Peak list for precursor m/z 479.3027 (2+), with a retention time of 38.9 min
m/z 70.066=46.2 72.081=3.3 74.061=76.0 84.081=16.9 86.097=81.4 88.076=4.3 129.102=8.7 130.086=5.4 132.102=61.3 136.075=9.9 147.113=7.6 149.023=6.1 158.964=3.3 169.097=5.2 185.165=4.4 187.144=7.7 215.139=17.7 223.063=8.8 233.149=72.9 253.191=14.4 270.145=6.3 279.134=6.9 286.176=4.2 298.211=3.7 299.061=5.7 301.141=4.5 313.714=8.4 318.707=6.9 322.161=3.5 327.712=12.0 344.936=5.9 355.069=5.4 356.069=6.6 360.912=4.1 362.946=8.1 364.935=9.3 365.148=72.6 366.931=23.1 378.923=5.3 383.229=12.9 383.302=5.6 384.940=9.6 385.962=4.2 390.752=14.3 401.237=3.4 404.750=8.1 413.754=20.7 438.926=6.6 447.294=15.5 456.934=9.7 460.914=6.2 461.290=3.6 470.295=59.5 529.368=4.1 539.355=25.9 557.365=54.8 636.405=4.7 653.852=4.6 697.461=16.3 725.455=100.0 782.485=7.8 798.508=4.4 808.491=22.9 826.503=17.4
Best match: unidentified

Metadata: Sample species: Homo sapiens. Experimental condition: strain: HEK293T; material: cells; extract: GST-linear TUBE pulldown, in-gel tryptic digest. Cleavage enzyme: trypsin. Instrument: Q Exactive (fragmentation by HCD).